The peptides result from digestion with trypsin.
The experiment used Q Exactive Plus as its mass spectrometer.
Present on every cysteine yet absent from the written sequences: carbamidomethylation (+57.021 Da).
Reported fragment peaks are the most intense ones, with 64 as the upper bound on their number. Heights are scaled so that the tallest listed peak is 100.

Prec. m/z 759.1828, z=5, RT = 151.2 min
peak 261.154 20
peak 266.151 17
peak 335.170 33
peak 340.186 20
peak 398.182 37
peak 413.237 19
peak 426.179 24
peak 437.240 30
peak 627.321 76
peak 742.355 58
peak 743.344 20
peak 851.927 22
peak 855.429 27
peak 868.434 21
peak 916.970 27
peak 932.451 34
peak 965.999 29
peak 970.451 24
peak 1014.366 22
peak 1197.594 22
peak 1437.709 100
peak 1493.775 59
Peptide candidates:
- LIDALESHRDTWPPACPPLEPAKLNDIDGFFTR: high
Modifications: only the fixed ones | Elemental formula: C171H259N45O51S | Theoretical neutral mass: 3790.8777 Da | Intensity explained: 74% | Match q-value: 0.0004
What each peak is: int. PPA = 266.151; int. PLE = 340.186; b4 = 413.237; int. PPAC = 426.179; int. PPLE = 437.240; y5 = 627.321; y6 = 742.355; b15^2+ = 851.927; y7 = 855.429; y15^2+ = 868.434; y16^2+ = 916.970; y8 = 970.451; y10 = 1197.594; b12 = 1437.709; y13 = 1493.775